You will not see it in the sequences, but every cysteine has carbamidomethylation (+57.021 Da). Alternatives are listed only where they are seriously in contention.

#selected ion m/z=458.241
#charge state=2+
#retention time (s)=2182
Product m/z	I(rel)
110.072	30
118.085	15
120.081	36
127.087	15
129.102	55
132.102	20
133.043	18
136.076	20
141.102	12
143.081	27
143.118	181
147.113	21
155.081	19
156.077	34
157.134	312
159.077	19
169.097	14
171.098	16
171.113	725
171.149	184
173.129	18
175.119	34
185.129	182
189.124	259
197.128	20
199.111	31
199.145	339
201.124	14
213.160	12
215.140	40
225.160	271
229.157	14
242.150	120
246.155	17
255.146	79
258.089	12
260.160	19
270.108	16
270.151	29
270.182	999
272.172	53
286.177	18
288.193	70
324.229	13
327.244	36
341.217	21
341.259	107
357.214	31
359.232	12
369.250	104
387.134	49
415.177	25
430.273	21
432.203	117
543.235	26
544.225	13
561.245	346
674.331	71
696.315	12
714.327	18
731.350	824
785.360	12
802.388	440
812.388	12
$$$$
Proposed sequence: LAGIECPR (0.99)
Mods: only the fixed ones
Formula: C38H66N12O12S
Calculated mass: 914.4644 Da
Protein match: Staphylococcal nuclease domain-containing protein 1 (snd1, Q7ZT42)
Position in protein: 558-565
Species: Danio rerio
Residues whose order the peaks leave open: none
Peak annotations: imm(C(cam)) at 133.043 | a_2 at 157.134 | y_1 at 175.119 | b_2 at 185.129 | b_3 at 242.150 | y_2-17 at 255.146 | y_2 at 272.172 | internal ECP at 387.134 | y_3-17 at 415.177 | y_3 at 432.203 | y_4-18 at 543.235 | y_4 at 561.245 | y_5 at 674.331 | y_6-17 at 714.327 | y_6 at 731.350 | y_7-17 at 785.360 | y_7 at 802.388

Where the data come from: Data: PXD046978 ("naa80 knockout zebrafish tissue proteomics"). Organism of origin: Danio rerio. Tissue lysis in NP-40 buffer, reduction/alkylation, protein aggregation capture on magnetic beads, trypsin/LysC digestion, C18 desalting; nanoLC 50 cm C18, 195 min gradient, Orbitrap Exploris 480 DDA Top15 HCD. Conditions of this sample: material: gut; genotype: wild type. The proteins underwent trypsin digestion. These are HCD spectra acquired on Orbitrap Exploris 480.